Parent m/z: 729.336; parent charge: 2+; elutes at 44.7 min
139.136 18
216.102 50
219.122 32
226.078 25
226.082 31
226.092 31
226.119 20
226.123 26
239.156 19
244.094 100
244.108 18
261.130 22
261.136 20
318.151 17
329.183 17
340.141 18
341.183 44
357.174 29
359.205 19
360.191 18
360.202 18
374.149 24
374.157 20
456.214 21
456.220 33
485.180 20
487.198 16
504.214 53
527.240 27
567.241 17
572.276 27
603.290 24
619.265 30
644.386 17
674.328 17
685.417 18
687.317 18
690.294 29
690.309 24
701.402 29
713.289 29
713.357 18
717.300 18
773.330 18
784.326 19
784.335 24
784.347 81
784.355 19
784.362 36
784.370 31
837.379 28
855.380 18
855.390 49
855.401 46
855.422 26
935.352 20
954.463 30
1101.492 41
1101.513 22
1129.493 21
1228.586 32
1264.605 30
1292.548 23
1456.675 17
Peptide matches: {"NEIM[Oxidation]VAPDKDYF": 0.99}
Modifications: oxidation on M4
Calculated monoisotopic mass: 1456.6544 Da
Share of listed intensity explained: 36%
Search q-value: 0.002
Protein match: Dynein light chain roadblock-type 1 (DYNLRB1, Q9NP97)
Neutral mass: 1456.657 Da
Peaks accounted for: 216.10 is a2, 226.08 is b2-H2O, 244.09 is b2, 318.15 is int M[Oxidation]VA, 329.18 is a3, 341.18 is int PDK, 357.17 is b3, 456.21 is int PDKD, 504.21 is b4, 572.28 is y4, 603.29 is b5, 674.33 is b6, 784.36 is y6, 837.38 is y7-H2O, 855.39 is y7, 954.46 is y8, 1101.49 is y9, 1228.59 is b11-CH4SO

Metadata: The sample was prepared from Homo sapiens. Sample conditions: strain: LCL 721.220; material: B-lymphoblast cell line; genotype: HLA-B*44:05 with tapasin; extract: MHC class I immunoaffinity purified peptides, acid eluted; fraction: 1. The peptides were analyzed without enzymatic digestion. For these measurements the instrument was TripleTOF 5600.